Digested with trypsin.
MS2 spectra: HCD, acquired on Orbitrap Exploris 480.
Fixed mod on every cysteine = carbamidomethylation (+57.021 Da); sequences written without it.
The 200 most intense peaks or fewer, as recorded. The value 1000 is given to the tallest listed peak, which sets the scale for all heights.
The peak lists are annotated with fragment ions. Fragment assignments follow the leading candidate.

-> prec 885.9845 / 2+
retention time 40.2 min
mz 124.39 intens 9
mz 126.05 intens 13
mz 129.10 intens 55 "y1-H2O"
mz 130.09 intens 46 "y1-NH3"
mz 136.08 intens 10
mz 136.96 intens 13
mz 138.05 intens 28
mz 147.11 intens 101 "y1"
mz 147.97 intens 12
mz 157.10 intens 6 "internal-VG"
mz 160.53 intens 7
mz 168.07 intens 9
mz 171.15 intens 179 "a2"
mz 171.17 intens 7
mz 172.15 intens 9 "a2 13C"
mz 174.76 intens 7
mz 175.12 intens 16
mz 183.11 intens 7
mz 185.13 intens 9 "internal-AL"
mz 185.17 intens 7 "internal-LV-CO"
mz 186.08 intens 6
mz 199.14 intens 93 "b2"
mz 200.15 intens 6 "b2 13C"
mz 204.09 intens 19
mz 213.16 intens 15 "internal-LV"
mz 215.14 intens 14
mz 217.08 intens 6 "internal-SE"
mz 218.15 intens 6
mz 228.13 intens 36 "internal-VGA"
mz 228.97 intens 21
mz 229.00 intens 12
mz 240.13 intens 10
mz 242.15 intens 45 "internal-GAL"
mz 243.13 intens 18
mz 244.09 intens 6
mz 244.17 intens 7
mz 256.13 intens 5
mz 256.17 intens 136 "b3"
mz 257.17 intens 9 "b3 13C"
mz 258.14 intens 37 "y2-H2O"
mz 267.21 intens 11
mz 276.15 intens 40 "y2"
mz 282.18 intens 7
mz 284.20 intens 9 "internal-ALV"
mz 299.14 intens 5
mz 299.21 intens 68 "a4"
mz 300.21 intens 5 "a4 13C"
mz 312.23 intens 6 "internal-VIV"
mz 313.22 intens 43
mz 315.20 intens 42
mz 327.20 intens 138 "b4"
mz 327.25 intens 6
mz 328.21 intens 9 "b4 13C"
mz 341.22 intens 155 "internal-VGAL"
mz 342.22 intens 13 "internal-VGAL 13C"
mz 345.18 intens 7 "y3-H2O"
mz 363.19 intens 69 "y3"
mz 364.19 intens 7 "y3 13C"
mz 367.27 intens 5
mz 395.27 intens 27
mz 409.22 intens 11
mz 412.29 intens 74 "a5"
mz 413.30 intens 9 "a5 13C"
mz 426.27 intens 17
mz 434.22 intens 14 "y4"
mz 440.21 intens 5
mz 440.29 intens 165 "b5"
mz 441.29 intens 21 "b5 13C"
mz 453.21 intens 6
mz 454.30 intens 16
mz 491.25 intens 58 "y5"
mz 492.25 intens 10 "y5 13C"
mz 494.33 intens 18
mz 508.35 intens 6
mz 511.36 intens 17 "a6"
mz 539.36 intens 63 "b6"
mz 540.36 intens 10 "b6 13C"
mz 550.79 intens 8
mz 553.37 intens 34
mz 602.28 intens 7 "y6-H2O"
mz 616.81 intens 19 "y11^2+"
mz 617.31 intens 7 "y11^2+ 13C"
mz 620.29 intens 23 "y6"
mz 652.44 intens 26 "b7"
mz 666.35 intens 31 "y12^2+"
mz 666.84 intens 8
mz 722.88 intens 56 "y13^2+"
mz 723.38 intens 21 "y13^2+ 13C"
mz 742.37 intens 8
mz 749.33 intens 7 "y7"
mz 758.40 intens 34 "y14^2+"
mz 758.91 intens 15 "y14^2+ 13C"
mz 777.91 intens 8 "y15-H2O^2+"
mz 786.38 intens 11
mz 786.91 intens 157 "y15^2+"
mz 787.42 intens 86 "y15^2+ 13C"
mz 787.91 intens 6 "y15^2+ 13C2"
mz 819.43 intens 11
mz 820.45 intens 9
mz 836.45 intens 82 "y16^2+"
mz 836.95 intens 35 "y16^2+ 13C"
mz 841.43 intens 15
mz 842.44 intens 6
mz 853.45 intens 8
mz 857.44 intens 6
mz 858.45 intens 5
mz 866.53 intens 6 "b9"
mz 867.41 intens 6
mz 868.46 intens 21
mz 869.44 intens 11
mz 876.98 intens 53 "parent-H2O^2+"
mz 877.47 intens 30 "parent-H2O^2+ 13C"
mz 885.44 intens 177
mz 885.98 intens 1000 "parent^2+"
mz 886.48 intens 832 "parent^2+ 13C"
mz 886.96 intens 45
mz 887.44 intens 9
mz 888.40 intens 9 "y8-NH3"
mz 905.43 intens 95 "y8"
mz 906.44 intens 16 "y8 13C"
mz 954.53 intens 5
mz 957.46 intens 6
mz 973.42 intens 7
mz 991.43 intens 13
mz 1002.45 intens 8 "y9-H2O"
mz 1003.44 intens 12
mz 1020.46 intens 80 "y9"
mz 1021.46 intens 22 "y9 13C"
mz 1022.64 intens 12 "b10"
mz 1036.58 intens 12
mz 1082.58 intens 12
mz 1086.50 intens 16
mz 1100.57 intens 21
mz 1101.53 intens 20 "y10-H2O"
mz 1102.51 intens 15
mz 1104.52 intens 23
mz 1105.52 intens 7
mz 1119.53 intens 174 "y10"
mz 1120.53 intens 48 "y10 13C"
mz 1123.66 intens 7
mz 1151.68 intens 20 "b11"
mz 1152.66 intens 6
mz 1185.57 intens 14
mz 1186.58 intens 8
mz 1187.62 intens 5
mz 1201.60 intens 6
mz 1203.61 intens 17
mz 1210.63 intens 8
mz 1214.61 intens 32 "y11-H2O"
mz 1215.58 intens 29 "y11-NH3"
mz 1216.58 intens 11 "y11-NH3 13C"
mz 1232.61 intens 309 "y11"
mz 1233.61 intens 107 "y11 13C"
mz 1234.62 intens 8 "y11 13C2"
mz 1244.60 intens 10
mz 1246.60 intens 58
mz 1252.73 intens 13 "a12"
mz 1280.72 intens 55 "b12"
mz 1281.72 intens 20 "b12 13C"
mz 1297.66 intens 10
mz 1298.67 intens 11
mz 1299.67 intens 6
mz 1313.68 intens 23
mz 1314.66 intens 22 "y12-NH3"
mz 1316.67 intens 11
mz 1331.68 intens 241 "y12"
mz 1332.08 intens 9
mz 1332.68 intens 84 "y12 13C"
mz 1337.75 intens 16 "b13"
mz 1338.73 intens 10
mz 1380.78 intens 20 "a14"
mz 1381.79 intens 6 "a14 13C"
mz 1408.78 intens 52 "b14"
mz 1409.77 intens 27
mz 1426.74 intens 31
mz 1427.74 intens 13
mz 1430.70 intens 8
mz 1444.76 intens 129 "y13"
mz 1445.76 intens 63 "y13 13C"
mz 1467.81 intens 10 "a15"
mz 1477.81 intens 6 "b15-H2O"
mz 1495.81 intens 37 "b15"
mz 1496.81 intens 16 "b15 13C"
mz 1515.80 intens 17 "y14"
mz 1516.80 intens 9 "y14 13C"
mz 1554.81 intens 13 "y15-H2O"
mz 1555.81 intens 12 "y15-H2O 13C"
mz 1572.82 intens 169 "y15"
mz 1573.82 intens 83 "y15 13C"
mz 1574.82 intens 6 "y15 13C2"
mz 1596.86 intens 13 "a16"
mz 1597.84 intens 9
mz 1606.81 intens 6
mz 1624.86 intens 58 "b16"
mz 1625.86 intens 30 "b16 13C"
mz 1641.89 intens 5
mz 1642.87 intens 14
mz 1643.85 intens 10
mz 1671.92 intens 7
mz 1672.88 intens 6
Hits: {"VVGALVIVDREEGASEK": "high, 99%"}
Mods: none
Monoisotopic mass: 1769.9523 Da
Mass error: +1.2 ppm
Intensity explained: 82%
Bond coverage: 16 of 16
Measured neutral mass: 1769.954 Da
Order taken from the database: none